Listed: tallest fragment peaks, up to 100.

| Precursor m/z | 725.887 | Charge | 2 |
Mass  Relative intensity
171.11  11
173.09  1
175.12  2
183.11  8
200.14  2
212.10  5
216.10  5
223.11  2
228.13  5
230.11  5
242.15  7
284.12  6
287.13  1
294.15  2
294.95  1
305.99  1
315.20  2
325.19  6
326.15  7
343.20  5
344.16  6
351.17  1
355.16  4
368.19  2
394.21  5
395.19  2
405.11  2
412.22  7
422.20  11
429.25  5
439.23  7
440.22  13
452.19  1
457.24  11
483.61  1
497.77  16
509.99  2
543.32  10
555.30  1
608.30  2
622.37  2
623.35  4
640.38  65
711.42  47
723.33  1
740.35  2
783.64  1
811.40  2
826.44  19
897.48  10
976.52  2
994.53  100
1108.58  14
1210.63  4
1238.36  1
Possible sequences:
1. IGATNPADAPPGTIR - secure
Formula: C62H103N19O21; Matched intensity: 85%; Bond coverage: 10 of 14; From protein: Nucleoside diphosphate kinase 3 (NME3, Q13232); Protein's organism: Homo sapiens; Neutral mass: 1449.759 Da; Residues the ladder does not order: I1-G2, P11-I14
Assignments: 994.53 y10, 640.38 y6, 711.42 y7, 826.44 y8, 497.77 y10++, 1108.58 y11, 440.22 b5-NH3, 457.24 b5, 171.11 b2, 897.48 y9, 543.32 y5, 242.15 b3, 439.23 b5-H2O, 344.16 int. GATN, 325.19 b4-H2O, 284.12 int. PAD, 429.25 y4-NH3, 343.20 b4, 230.11 int. GAT, 216.10 int. TN, 212.10 int. NP, 355.16 int. PADA, 623.35 y6-NH3, 608.30 b7-NH3, 811.40 b9, 175.12 y1, 622.37 y6-H2O, 976.52 y10-H2O, 315.20 a4, 287.13 int. ATN, 723.33 b8-NH3, 173.09 int. AT

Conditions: Species: Homo sapiens. The spectra were recorded with HCD fragmentation.